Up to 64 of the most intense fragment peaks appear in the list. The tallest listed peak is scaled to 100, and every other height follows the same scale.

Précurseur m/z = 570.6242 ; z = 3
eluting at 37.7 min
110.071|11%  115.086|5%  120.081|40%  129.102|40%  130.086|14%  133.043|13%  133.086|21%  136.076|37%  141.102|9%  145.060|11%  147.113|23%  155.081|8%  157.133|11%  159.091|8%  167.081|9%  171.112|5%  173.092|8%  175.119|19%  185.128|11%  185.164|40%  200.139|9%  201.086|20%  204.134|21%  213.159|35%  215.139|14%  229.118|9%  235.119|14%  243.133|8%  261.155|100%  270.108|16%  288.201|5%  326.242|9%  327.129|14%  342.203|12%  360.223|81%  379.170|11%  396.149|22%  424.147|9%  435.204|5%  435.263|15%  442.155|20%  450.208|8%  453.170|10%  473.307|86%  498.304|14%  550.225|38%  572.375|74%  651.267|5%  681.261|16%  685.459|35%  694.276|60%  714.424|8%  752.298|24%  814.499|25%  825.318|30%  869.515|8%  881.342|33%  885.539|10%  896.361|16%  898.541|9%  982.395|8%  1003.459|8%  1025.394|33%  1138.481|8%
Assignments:
  261.155 y(3)
  473.307 y(5)
  360.223 y(4)
  572.375 y(6)
  694.276 b(6)
  129.102 y(1)-H2O
  185.164 LV-CO internal
  550.225 PHAED internal
  685.459 y(7)
  213.159 LV internal
  1025.394 b(9)
  825.318 b(7)
  814.499 y(8)
  147.113 y(1)
  204.134 y(2)
  201.086 AE internal
  681.261 PHAEDM internal
  896.361 b(8)
  235.119 PH internal
  215.139 EL-CO internal
  130.086 y(1)-NH3
  342.203 ELV internal
  145.060 b(1)
  379.170 b(3)
  110.071 H immonium
  453.170 HAED internal
  885.539 y(9)
  326.242 LVI internal
  450.208 b(4)
  173.092 AE-CO internal
  1138.481 b(10)
  243.133 EL internal
Call: (+43.01)-TPHAEDMAELVIVGGK
Posterior probability: 0.99
Alternatives: none found
PTMs: carbamylation on the N-terminus
Elemental formula: C73H120N20O25S
Calculated monoisotopic mass: 1708.8454 Da
Precursor mass error: +3.1 ppm
Matched intensity: 68%
Species: Homo sapiens
Measured neutral mass: 1708.851 Da
Stretches of unproven order: P2-H3, E5-D6

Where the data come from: The biological material was derived from Homo sapiens. Acquired with HCD fragmentation.